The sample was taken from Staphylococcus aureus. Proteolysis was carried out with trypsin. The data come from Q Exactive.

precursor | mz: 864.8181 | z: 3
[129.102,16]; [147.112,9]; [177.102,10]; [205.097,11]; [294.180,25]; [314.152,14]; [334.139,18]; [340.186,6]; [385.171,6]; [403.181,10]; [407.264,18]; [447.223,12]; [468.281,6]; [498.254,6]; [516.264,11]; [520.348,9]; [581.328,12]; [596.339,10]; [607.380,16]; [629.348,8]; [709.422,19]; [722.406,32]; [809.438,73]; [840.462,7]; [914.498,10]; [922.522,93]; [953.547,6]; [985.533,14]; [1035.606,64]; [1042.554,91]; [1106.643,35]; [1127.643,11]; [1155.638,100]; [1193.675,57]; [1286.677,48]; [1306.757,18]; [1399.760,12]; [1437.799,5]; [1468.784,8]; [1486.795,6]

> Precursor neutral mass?
The calculation (m/z − 1.00728) × 3 returns 2591.432 Da.

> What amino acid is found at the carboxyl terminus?
The residue is lysine (K).

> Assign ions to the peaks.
[(147.112, "y1 +K"), (294.180, "y2 +F"), (407.264, "y3 +L"), (520.348, "y4 +L"), (607.380, "y5 +S"), (722.406, "y6 +D"), (809.438, "y7 +S"), (922.522, "y8 +I"), (1035.606, "y9 +I"), (1106.643, "y10 +A"), (1193.675, "y11 +S"), (1306.757, "y12 +L"), (1437.799, "y13 +M"), (205.097, "b2 +GF"), (334.139, "b3 +E"), (447.223, "b4 +I"), (914.498, "b8"), (985.533, "b9 +A"), (1042.554, "b10 +G"), (1155.638, "b11 +L"), (1286.677, "b12 +M"), (1399.760, "b13 +L"), (1486.795, "b14 +S"), (129.102, "y1-H2O"), (1468.784, "b14-H2O"), (177.102, "a2"), (1127.643, "a11"), (340.186, "int PEI"), (403.181, "int ISDS"), (468.281, "int EIKP"), (581.328, "int PEIAGL")]

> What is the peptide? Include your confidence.
GFEIKPEIAGLMLSAIISDSLLFK
Reliability: 0.99

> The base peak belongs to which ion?
That peak, m/z 1155.638, is b11: the first 11 residues (GFEIKPEIAGL), charge 1+.

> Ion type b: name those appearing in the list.
b2, b3, b4, b8, b9, b10, b11, b12, b13 and b14.

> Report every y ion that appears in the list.
y1, y2, y3, y4, y5, y6, y7, y8, y9, y10, y11, y12 and y13.